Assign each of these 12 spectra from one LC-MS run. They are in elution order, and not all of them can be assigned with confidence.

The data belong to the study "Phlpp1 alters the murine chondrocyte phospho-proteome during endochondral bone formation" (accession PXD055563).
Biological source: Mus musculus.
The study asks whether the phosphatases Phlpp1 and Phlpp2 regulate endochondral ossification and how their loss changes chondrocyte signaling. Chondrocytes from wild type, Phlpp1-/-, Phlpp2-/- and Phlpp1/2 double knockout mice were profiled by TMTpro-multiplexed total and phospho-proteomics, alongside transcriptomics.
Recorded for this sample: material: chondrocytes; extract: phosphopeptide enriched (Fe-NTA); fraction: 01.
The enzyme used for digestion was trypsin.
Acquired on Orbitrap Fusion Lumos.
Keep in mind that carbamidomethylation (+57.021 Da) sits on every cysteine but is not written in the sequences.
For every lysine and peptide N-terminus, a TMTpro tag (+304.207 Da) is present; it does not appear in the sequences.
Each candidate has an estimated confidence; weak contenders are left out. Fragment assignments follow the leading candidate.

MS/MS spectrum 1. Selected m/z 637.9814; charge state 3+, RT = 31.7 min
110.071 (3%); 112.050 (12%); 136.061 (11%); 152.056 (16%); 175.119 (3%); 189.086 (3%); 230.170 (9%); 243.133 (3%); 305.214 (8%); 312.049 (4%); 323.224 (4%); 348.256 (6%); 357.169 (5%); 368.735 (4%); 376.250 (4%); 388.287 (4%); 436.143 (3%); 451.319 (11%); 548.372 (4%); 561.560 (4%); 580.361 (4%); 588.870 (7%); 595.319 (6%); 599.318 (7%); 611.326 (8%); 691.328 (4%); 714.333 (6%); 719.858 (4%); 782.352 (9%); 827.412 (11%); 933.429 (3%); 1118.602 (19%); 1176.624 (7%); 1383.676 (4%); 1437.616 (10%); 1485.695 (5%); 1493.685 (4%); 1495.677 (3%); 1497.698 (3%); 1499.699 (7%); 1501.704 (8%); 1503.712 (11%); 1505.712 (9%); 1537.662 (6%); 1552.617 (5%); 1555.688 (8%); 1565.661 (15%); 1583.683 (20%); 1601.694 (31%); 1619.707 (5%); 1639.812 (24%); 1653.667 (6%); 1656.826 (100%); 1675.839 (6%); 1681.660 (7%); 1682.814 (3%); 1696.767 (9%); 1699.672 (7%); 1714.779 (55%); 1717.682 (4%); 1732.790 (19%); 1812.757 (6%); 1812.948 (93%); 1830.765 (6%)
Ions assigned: 451.319 [y1 +K], 580.361 [y2 +E], 368.735 [y3²⁺ +R], 376.250 [b1 +A], 719.858 [y11-H3PO4²⁺], 348.256 [a1], 305.214 [intact tag]
ID: AASS[Phospho]ESSGDREK [30%]; alternatively AAS[Phospho]SESSGDREK [30%]; alternatively AASSES[Phospho]SGDREK [20%]; alternatively AASSESS[Phospho]GDREK [10%]
Protein's organism: Mus musculus

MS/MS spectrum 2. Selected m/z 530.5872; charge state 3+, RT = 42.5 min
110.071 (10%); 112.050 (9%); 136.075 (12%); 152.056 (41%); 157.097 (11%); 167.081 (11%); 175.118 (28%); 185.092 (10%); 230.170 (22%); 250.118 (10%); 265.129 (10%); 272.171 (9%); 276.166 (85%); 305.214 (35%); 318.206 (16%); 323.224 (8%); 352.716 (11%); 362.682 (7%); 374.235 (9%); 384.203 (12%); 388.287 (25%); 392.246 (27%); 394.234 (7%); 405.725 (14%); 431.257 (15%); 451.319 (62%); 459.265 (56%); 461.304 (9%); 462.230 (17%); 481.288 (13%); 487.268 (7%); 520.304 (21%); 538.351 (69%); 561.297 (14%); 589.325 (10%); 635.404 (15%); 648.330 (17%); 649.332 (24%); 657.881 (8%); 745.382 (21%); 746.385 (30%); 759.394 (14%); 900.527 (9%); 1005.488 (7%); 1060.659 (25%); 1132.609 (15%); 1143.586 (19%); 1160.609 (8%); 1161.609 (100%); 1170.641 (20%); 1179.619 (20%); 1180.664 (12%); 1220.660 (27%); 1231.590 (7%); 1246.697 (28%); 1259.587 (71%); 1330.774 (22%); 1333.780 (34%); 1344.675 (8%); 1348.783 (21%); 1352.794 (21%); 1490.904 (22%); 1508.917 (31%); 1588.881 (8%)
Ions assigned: 451.319 [y1 +K], 538.351 [y2 +S], 635.404 [y3 +P], 318.206 [y3²⁺], 392.246 [b1 +S], 520.304 [b2 +Q], 352.716 [y4-H3PO4²⁺], 589.325 [b3-H3PO4], 305.214 [intact tag]
ID: SQS[Phospho]TS[Phospho]PSK [80%]; alternatively SQST[Phospho]S[Phospho]PSK [20%]
Protein's organism: Mus musculus

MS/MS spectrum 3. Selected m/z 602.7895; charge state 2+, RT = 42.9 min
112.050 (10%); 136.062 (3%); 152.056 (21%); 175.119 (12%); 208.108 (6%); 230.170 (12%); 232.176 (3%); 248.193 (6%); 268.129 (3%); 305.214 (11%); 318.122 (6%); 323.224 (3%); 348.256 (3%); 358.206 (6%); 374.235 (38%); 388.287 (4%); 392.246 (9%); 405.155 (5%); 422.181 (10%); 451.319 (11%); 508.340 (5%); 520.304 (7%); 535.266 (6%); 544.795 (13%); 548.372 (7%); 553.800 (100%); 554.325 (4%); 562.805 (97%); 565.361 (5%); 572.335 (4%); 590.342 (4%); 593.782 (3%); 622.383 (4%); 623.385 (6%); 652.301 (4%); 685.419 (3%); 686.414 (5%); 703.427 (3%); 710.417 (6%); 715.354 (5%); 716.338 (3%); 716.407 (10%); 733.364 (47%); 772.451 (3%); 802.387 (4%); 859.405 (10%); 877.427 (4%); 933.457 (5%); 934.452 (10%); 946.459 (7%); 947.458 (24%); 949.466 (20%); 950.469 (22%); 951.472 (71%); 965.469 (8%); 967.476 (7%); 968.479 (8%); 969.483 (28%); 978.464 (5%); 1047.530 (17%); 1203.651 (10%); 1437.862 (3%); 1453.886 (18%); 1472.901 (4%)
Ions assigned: 175.119 [y1 +R], 422.181 [y3 +SC], 535.266 [y4 +L], 733.364 [y6 +PT], 318.122 [y2-NH3], 405.155 [y3-NH3], 715.354 [y6-H2O], 716.338 [y6-NH3], 572.335 [b3-H3PO4], 652.301 [b3-H2O], 685.419 [b4-H3PO4], 772.451 [b5-H3PO4], 553.800 [precursor-H3PO4²⁺], 593.782 [precursor-H2O²⁺], 305.214 [intact tag]
ID: S[Phospho]PTLSCR [99%]
Precursor error: +0.1 ppm; Protein's organism: Mus musculus

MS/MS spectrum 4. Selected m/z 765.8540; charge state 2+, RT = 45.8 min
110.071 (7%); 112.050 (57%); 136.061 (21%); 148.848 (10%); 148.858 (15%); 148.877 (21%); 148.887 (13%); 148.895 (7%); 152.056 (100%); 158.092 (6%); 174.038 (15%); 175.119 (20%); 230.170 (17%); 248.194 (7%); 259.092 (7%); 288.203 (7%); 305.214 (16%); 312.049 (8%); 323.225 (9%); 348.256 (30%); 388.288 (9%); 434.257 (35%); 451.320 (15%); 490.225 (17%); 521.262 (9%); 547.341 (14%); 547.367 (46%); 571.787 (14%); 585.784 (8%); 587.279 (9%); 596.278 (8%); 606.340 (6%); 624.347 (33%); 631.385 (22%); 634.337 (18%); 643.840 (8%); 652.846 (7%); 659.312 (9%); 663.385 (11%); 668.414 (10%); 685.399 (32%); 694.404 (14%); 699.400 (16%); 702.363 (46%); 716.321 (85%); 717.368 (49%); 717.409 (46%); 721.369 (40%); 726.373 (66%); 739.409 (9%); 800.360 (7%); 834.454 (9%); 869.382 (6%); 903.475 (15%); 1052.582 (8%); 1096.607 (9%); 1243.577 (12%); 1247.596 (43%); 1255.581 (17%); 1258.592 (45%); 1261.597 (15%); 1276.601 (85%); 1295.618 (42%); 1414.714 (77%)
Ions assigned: 490.225 [y4], 716.321 [y6 +PE], 434.257 [b1 +E], 547.341 [b2 +L], 259.092 [y2-H2O], 717.409 [b4-H3PO4], 305.214 [intact tag]
ID: ELST[Phospho]PERGEE [65%]; alternatively ELS[Phospho]TPERGEE [25%]
Protein's organism: Mus musculus

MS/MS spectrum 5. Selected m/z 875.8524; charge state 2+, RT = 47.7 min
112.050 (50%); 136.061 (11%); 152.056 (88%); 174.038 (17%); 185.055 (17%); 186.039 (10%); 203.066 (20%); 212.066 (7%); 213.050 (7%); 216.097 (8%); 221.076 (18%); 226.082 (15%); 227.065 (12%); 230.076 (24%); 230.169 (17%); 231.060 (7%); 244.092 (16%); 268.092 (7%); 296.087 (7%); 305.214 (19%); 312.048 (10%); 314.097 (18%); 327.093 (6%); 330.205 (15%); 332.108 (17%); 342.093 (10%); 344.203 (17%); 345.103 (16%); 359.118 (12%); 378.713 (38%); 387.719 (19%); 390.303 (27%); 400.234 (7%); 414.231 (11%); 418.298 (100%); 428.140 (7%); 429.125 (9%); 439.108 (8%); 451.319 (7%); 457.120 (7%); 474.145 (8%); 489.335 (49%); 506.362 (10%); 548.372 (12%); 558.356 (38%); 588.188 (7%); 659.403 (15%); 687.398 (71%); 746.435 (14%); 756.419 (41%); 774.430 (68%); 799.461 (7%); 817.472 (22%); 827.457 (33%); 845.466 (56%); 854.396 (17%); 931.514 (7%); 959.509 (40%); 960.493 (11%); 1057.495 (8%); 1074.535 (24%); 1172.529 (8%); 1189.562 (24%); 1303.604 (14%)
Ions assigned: 221.076 [y2 +DS], 418.298 [b1 +L], 489.335 [b2 +A], 1057.495 [b7], 203.066 [y2-H2O], 332.108 [y3-H2O], 558.356 [b3-H3PO4], 687.398 [b4-H3PO4], 774.430 [b5-H3PO4], 854.396 [b5-H2O], 845.466 [b6-H3PO4], 959.509 [b7-H3PO4], 1074.535 [b8-H3PO4], 1189.562 [b9-H3PO4], 1303.604 [b10-H3PO4], 390.303 [a1], 216.097 [int. NE-CO], 226.082 [int. NE-H2O], 230.076 [int. ND], 231.060 [int. DD], 244.092 [int. NE], 345.103 [int. NDD], 359.118 [int. DNE], 474.145 [int. DDNE], 305.214 [intact tag]
ID: LAS[Phospho]ESANDDNEDS [99%]
Precursor error: -0.0 ppm; Protein's organism: Mus musculus

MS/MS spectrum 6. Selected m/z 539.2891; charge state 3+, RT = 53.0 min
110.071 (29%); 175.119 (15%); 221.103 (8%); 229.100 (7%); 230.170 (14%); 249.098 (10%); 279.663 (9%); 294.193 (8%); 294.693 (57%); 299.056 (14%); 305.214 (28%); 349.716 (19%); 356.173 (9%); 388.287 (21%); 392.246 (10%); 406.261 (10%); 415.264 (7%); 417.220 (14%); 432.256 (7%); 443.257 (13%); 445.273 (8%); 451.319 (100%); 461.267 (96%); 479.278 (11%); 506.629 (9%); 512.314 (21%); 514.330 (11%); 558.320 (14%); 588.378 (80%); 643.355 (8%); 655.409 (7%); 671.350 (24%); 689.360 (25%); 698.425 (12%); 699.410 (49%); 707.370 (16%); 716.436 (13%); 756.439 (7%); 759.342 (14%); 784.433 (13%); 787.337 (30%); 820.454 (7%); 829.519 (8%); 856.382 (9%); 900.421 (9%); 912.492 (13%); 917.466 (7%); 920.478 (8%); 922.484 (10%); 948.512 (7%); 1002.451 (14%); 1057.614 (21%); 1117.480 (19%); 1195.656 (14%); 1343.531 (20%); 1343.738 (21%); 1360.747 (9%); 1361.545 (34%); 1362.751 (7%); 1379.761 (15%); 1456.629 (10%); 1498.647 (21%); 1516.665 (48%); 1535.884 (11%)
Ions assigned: 451.319 [y1 +K], 588.378 [y2 +H], 294.693 [y2²⁺], 716.436 [y3 +Q], 829.519 [y4 +L], 415.264 [y4²⁺], 1057.614 [y6 +PM], 392.246 [b1 +S], 787.337 [b4 +S[Phospho]PM], 900.421 [b5 +L], 698.425 [y3-H2O], 699.410 [y3-NH3], 461.267 [b2-H3PO4], 558.320 [b3-H3PO4], 689.360 [b4-H3PO4], 759.342 [a4], 506.629 [precursor-H3PO4³⁺], 229.100 [int. PM], 110.071 [Imm-H], 305.214 [intact tag]
ID: SS[Phospho]PMLQHK [99%]
Precursor error: +0.3 ppm; Protein's organism: Mus musculus

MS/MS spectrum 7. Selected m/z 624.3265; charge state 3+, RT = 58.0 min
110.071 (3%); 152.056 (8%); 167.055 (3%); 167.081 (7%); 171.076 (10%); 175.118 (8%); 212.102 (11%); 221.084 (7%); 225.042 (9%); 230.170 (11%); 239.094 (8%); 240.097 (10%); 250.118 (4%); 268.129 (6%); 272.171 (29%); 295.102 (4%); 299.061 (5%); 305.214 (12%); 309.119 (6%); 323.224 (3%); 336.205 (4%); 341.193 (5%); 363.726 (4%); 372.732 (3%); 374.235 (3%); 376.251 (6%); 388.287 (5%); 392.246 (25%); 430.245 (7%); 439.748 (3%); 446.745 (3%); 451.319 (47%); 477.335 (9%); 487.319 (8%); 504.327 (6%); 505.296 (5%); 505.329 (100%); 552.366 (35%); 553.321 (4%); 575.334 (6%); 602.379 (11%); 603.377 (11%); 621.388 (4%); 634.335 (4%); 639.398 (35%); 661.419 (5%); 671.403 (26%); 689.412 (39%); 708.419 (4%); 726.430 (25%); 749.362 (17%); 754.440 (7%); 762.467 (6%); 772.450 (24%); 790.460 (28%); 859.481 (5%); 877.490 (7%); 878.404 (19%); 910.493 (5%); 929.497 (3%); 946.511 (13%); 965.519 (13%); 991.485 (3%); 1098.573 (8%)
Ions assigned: 451.319 [y1 +K], 552.366 [y2 +T], 639.398 [y3 +S], 726.430 [y4 +S], 392.246 [b1 +S], 505.329 [b2 +L], 602.379 [b3 +P], 689.412 [b4 +S], 790.460 [b5 +T], 877.490 [b6 +S], 621.388 [y3-H2O], 708.419 [y4-H2O], 487.319 [b2-H2O], 671.403 [b4-H2O], 772.450 [b5-H2O], 859.481 [b6-H2O], 946.511 [b7-H3PO4], 477.335 [a2], 661.419 [a4], 762.467 [a5], 305.214 [intact tag]
ID: SLPSTSS[Phospho]TSSTK [60%]; alternatively SLPSTS[Phospho]STSSTK [35%]
Protein's organism: Mus musculus

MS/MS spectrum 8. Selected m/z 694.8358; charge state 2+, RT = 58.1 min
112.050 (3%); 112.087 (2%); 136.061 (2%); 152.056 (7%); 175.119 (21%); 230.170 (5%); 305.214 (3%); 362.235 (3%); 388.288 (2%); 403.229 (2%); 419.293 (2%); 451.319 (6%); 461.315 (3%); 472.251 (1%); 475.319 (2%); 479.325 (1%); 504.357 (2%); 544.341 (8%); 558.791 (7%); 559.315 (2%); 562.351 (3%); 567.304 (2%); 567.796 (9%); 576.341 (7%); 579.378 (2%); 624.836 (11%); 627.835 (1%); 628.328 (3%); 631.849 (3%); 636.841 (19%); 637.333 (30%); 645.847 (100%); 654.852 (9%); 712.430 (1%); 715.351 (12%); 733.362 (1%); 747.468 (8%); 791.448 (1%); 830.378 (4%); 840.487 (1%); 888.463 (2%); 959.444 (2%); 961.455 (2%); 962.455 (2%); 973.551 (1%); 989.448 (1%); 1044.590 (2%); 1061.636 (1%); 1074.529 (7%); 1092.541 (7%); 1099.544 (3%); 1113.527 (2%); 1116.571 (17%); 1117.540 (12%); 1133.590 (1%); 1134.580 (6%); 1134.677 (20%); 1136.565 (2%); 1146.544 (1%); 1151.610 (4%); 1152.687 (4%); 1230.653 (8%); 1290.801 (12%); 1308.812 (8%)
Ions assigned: 175.119 [y1 +R], 403.229 [y3 +LD], 461.315 [b1 +R], 576.341 [b2 +D], 472.251 [y4-H3PO4], 715.351 [y6-H3PO4], 830.378 [y7-H3PO4], 559.315 [b2-NH3], 888.463 [b5-H3PO4], 1116.571 [b7-H3PO4], 558.791 [b7-H3PO4²⁺], 645.847 [precursor-H3PO4²⁺], 112.087 [Imm-R-NH3], 305.214 [intact tag]
ID: RDGWS[Phospho]LDR [99%]
Precursor error: +0.0 ppm; Protein's organism: Mus musculus

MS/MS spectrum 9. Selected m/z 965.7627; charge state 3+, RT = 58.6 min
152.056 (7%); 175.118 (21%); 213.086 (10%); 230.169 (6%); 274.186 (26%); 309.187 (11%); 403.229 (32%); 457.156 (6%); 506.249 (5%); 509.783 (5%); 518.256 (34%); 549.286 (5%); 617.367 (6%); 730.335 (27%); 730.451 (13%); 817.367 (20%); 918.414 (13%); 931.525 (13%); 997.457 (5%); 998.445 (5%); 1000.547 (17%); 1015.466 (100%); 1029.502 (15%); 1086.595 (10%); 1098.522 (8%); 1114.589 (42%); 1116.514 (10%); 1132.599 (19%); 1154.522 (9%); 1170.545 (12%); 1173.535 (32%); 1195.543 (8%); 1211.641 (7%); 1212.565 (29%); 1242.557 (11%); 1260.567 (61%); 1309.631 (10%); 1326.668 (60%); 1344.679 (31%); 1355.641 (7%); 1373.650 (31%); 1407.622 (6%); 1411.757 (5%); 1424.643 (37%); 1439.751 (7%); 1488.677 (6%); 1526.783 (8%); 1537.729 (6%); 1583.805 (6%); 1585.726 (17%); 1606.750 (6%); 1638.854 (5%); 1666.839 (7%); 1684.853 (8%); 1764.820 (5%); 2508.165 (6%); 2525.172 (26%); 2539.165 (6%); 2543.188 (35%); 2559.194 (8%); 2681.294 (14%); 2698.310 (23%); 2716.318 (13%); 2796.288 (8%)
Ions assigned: 175.118 [y1 +R], 274.186 [y2 +V], 403.229 [y3 +E], 518.256 [y4 +D], 730.335 [y6 +PD], 817.367 [y7 +S], 918.414 [y8 +T], 1015.466 [y9 +P], 1116.514 [y10 +T], 1173.535 [y11 +G], 1260.567 [y12 +S], 1373.650 [y13 +I], 1488.677 [y14 +D], 1585.726 [y15 +P], 1029.502 [b6], 997.457 [y9-H2O], 998.445 [y9-NH3], 1242.557 [y12-H2O], 1355.641 [y13-H2O], 617.367 [b3-H3PO4], 309.187 [b3-H3PO4²⁺], 730.451 [b4-H3PO4], 931.525 [b6-H3PO4], 506.249 [b6-H2O²⁺], 1098.522 [b7-H3PO4], 1212.565 [b8-H3PO4], 1424.643 [b10-H3PO4], 1537.729 [b11-H3PO4], 213.086 [int. PD], 457.156 [int. PDDE]
ID: S[Phospho]RSLSNS[Phospho]NPDISGTPTSPDDEVR [50%]; alternatively SRS[Phospho]LSNS[Phospho]NPDISGTPTSPDDEVR [40%]
Protein's organism: Mus musculus

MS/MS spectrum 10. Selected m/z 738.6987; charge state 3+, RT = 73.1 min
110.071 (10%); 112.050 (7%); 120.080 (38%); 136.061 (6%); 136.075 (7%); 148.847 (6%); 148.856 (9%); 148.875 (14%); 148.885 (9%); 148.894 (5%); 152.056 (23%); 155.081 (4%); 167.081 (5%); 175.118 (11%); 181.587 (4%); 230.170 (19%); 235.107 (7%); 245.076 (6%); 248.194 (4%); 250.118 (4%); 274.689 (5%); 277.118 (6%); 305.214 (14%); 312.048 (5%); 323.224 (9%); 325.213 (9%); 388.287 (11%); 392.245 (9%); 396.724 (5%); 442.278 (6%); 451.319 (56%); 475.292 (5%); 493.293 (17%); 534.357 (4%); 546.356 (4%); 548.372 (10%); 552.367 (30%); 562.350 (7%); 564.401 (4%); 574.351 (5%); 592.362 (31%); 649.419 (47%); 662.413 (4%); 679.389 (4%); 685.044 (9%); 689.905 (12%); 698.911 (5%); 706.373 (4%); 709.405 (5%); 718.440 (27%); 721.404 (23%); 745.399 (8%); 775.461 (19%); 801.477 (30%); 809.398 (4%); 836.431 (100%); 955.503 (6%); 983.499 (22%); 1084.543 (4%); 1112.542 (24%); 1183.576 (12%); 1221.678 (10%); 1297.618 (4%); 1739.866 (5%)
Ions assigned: 451.319 [y1 +K], 552.367 [y2 +T], 649.419 [y3 +P], 325.213 [y3²⁺], 392.245 [b1 +S], 493.293 [b2 +T], 592.362 [b3 +V], 721.404 [b4 +E], 836.431 [b5 +D], 983.499 [b6 +F], 1112.542 [b7 +E], 1183.576 [b8 +A], 1297.618 [b9 +N], 534.357 [y2-H2O], 718.440 [y4-H3PO4], 1084.543 [y7-H2O], 574.351 [b3-H2O], 955.503 [a6], 245.076 [int. ED], 277.118 [int. FE], 120.080 [Imm-F], 305.214 [intact tag]
ID: STVEDFEANTS[Phospho]PTK [98%]
Precursor error: -0.3 ppm; Protein's organism: Mus musculus

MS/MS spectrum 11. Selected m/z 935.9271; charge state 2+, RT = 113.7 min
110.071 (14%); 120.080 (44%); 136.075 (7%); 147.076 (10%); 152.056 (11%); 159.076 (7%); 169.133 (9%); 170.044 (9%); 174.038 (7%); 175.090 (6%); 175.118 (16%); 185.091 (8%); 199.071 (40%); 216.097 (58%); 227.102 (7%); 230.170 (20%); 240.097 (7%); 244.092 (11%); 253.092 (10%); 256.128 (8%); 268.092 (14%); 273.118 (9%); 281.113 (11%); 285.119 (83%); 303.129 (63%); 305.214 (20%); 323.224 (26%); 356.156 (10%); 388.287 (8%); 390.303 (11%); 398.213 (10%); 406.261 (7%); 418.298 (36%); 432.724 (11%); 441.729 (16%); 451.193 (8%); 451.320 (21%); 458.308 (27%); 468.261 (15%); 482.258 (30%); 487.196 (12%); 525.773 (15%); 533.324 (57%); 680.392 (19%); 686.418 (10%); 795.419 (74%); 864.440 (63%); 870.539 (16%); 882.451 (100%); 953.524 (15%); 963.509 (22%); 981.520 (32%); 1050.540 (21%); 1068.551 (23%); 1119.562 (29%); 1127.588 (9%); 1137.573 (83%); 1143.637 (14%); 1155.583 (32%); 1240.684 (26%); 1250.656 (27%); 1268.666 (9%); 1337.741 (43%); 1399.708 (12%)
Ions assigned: 147.076 [y1 +Q], 418.298 [b1 +I], 533.324 [b2 +D], 680.392 [b3 +F], 795.419 [b4 +D], 882.451 [b5 +S], 981.520 [b6 +V], 1068.551 [b7 +S], 1155.583 [b8 +S], 1268.666 [b9 +I], 1399.708 [b10 +M], 216.097 [y2-H3PO4], 303.129 [y3-H3PO4], 864.440 [b5-H2O], 963.509 [b6-H2O], 1050.540 [b7-H2O], 1137.573 [b8-H2O], 1250.656 [b9-H2O], 390.303 [a1], 953.524 [a6], 1127.588 [a8], 159.076 [int. AS], 120.080 [Imm-F], 305.214 [intact tag]
ID: IDFDSVSSIMASS[Phospho]Q [90%]; alternatively IDFDSVSSIMAS[Phospho]SQ [5%]
Precursor error: +0.2 ppm; Protein's organism: Mus musculus

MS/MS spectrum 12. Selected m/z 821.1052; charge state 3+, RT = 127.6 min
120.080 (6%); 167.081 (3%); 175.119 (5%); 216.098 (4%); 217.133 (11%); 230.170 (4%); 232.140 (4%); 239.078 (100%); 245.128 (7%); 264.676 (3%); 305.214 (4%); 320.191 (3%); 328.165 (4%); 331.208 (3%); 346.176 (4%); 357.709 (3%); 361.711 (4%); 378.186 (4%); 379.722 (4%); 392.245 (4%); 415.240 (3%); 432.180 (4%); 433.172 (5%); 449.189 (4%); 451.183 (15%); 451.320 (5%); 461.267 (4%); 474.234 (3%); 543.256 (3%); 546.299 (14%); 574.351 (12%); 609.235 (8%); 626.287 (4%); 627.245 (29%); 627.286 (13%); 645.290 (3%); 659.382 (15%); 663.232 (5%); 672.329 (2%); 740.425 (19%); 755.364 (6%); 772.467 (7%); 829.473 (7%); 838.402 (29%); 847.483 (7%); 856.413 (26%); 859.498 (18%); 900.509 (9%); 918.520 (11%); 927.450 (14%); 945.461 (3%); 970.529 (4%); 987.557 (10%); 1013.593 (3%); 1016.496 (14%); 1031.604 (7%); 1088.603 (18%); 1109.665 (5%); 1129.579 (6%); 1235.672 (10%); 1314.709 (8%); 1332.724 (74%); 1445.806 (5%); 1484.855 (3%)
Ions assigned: 175.119 [y1 +R], 232.140 [y2 +G], 331.208 [y3 +V], 546.299 [y5 +SQ], 659.382 [y6 +L], 772.467 [y7 +I], 859.498 [y8 +S], 987.557 [y9 +Q], 1088.603 [y10 +T], 1235.672 [y11 +F], 1332.724 [y12 +P], 1445.806 [y13 +L], 392.245 [b1 +S], 672.329 [b3 +S[Phospho]L], 945.461 [b6 +TTA], 1016.496 [b7 +A], 1129.579 [b8 +L], 970.529 [y9-NH3], 1314.709 [y12-H2O], 461.267 [b2-H3PO4], 574.351 [b3-H3PO4], 755.364 [b4-H2O], 856.413 [b5-H2O], 847.483 [b6-H3PO4], 927.450 [b6-H2O], 918.520 [b7-H3PO4], 1031.604 [b8-H3PO4], 216.098 [int. QS], 217.133 [int. PF-CO], 245.128 [int. PF], 328.165 [int. PFT-H2O], 346.176 [int. PFT], 474.234 [int. PFTQ], 120.080 [Imm-F], 305.214 [intact tag]
ID: SS[Phospho]LTTAALPFTQSILSQVGR [95%]
Precursor error: -0.5 ppm; Protein's organism: Mus musculus